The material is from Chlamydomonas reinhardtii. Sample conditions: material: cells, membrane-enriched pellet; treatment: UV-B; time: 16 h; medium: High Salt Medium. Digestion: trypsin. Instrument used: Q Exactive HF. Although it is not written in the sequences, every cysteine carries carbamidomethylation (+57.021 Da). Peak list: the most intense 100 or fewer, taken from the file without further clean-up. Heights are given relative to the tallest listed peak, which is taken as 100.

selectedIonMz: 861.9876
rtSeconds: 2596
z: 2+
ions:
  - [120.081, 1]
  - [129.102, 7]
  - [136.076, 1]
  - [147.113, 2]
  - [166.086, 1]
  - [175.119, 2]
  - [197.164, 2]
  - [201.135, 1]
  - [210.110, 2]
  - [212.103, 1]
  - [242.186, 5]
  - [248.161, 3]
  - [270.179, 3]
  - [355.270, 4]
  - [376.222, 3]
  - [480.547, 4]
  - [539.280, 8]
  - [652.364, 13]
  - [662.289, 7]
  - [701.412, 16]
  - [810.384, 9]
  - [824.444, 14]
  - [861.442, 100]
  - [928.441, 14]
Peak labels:
y1 +K: 147.113
y2 +T: 248.161
y3 +Q: 376.222
y4 +Y: 539.280
y5 +L: 652.364
y7 +TA: 824.444
b2 +LK: 242.186
b3 +L: 355.270
y1-H2O: 129.102
imm Y: 136.076
What it could be:
* LKLESSGALTALYQTK: 0.99
Mass error: +2.5 ppm
Cleavages seen: 8 of 15
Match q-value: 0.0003
Order not shown by the fragments: L1-K2, E4-L9, T10-A11